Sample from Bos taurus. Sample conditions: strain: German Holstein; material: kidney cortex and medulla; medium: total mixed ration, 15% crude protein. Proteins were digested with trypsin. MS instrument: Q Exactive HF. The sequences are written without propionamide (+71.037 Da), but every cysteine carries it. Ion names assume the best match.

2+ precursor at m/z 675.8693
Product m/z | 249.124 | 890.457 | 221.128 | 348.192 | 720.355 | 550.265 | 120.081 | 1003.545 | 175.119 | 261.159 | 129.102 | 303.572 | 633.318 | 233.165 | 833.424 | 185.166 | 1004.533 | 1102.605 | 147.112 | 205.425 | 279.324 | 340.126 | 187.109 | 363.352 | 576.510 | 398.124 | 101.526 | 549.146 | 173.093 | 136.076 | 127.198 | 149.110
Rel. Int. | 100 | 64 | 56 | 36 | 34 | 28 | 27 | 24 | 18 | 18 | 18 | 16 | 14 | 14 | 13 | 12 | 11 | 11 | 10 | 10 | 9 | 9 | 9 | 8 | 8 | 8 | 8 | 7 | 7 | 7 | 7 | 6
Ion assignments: 147.112 [y1+], 261.159 [y3+], 633.318 [y7+], 720.355 [y8+], 833.424 [y9+], 890.457 [y10+], 1003.545 [y11+], 1102.605 [y12+], 249.124 [b2+], 348.192 [b3+], 129.102 [y1-H2O+], 187.109 [y2-NH3+], 221.128 [a2+], 120.081 [imm F]
Interpretation: TFVIGISGVTN(deam)GGK
ID confidence: 0.95
Modified residues: deamidation on N11; Precursor mass error: +3.7 ppm; Matched intensity: 69%; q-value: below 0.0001; Protein: Nicotinamide riboside kinase 1 (NMRK1, A0A3Q1M5Y0); Residues: 3-16; Taxon: Bos taurus; Order taken from the database: T1-F2, G8-N11